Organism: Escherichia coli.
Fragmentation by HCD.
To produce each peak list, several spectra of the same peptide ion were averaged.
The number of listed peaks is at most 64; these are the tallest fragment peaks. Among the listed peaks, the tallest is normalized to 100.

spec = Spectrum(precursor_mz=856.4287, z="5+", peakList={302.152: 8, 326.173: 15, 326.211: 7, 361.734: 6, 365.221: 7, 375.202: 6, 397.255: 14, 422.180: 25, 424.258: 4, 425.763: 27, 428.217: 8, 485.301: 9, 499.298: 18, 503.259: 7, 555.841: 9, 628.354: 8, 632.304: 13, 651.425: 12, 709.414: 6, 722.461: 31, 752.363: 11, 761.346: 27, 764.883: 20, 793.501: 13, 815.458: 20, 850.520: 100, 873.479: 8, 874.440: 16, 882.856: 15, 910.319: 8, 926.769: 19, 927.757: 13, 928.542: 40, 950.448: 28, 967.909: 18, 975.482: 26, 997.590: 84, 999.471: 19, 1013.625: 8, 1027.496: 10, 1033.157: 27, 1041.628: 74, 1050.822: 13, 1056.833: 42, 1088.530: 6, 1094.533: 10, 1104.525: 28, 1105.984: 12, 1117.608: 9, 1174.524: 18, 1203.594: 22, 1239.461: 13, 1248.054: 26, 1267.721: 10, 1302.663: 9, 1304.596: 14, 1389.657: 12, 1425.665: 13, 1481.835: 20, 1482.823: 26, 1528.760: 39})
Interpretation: GALKPLAAAGFIATFAGLIFHYIGIGPNKEVDDDEEDHHE
Reliability: 0.90
Modifications: none; Calculated mass: 4277.1069 Da; Explained intensity: 53%; Residues whose order the peaks leave open: G1-A7, G17-L18, Y22-I23, G24-I25, G26-E30, V31-D33, D34-D37, H38-E40
Peak identities: b7++ = 326.211; b8++ = 361.734; b9++ = 397.255; y3 = 422.180; PLAAA internal = 424.258; b10++ = 425.763; b11++ = 499.298; b12++ = 555.841; b7 = 651.425; b8 = 722.461; b9 = 793.501; b10 = 850.520; y15++ = 882.856; y7 = 910.319; y24+++ = 926.769; y25+++ = 950.448; y17++ = 967.909; b11 = 997.590; y26+++ = 999.471; y27+++ = 1033.157; y28+++ = 1056.833; y29+++ = 1094.533; y19++ = 1105.984; y20++ = 1174.524; y10 = 1239.461; y21++ = 1248.054; y22++ = 1304.596; y24++ = 1389.657